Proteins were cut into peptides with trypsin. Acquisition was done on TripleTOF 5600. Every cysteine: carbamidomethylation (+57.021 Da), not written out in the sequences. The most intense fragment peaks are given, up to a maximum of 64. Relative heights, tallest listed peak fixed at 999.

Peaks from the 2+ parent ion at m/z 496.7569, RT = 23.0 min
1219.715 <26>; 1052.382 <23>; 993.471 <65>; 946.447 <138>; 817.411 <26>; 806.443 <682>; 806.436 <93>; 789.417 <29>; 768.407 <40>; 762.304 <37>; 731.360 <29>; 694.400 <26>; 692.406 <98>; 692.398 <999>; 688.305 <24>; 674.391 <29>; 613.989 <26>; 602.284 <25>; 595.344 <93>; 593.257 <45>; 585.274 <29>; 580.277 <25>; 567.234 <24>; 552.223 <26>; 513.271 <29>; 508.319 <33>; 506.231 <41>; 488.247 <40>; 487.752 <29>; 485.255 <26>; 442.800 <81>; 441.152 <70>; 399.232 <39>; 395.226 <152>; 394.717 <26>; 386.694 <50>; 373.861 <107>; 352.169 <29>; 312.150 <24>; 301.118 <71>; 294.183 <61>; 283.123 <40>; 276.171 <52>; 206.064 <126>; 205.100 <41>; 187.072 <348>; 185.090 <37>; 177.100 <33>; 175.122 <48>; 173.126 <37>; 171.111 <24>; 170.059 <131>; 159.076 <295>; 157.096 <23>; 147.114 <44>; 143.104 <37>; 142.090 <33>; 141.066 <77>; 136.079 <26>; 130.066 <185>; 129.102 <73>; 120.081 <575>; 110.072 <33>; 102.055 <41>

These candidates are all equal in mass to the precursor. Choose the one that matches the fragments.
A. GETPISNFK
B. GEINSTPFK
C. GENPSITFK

C, sequence GENPSITFK. The matched b and y ions number 4 for A, 5 for B and 9 for C.

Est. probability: 99%
Marked peaks:
ion	m/z
y6	692.398
y7	806.443
Imm-F	120.081
b2	187.072
a2	159.076
y3	395.226
y5	595.344
y1-H2O	129.102
b3	301.118
y2	294.183
y2-H2O	276.171
y1	147.114
Imm-E	102.055
precursor-NH3++	488.247
y4	508.319
y7-NH3	789.417
precursor-H2O++	487.752
y6-H2O	674.391
y7-H2O++	394.717
b6-H2O	580.277